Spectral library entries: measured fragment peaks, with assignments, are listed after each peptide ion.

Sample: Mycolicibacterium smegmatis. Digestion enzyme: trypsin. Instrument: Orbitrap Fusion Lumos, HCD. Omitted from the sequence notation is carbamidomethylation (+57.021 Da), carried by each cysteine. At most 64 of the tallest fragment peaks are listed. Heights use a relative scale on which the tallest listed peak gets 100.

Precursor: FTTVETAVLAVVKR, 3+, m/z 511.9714
173.128 = 32 int(TV-CO)
176.106 = 52
178.224 = 23
185.091 = 18
187.143 = 57
197.128 = 33
201.122 = 23 int(TV)
215.138 = 45
217.081 = 18
221.128 = 62 a2
280.165 = 34
298.175 = 100
307.114 = 24
316.184 = 16
381.178 = 19
381.212 = 46
383.264 = 16 int(VLAV)
399.223 = 26
411.259 = 13
428.292 = 15 y8^2
451.275 = 15
466.301 = 13
478.814 = 14 y9^2
494.295 = 29
501.348 = 29 y4
543.336 = 35 y10^2
572.386 = 58 y5
592.869 = 37 y11^2
628.615 = 10
643.393 = 41 y12^2
685.470 = 77 y6
769.862 = 11
784.538 = 33 y7
855.570 = 30 y8
956.617 = 31 y9
974.178 = 9
1053.169 = 11
1057.293 = 10
1085.667 = 30 y10
1201.056 = 10
Assignment confidence: almost certain